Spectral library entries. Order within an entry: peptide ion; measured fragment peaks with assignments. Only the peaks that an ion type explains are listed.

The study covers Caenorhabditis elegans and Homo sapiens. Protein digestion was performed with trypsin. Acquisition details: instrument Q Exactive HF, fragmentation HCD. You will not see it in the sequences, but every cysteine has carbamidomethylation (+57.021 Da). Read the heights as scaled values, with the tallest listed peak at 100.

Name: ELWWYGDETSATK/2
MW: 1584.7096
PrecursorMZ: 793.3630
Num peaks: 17
129.103 7 y1-H2O
130.086 5 y1-NH3
136.076 5 imm(Y)
147.113 11 y1
159.092 100 imm(W)
215.139 27 a2
243.134 19 b2
248.161 13 y2
319.196 4 y3
406.231 8 y4
411.203 5 b3-H2O
429.214 8 b3
507.281 7 y5
636.323 5 y6
808.370 19 y8
971.433 26 y9
1157.513 12 y10
Probability correct: 99%

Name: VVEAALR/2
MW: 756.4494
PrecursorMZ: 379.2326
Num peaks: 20
72.081 100 imm(V)
84.045 3 imm(E-H2O)
86.097 24 imm(L/I)
102.055 3 imm(E)
158.093 6 y1-NH3
171.149 63 a2
175.119 24 y1
199.144 16 b2
201.087 3 int(EA)
201.123 8 int(VE-CO)
229.117 4 int(VE)
271.177 6 y2-NH3
272.124 5 int(EAA)
288.203 3 y2
342.213 4 y3-NH3
359.242 4 y3
430.278 20 y4
541.313 6 y5-H2O
559.320 50 y5
658.387 12 y6
Probability correct: 99%

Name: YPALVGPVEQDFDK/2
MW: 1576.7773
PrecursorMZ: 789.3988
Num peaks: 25
120.081 17 imm(F)
129.102 15 y1-H2O
130.086 10 y1-NH3
136.076 40 imm(Y)
141.102 17 int(PA-CO)
147.113 19 y1
155.082 9 int(GP)
169.097 64 int(PA)
233.129 36 a2
261.124 52 b2
262.141 12 y2
282.181 78 int(PAL)
332.161 72 b3
381.250 24 int(PALV)
409.208 17 y3
417.250 32 a4
445.244 28 b4
524.239 15 y4
652.296 14 y5
781.337 19 y6
977.458 34 y8
1034.480 100 y9
1133.549 44 y10
1246.635 16 y11
1317.670 17 y12
Probability correct: 99%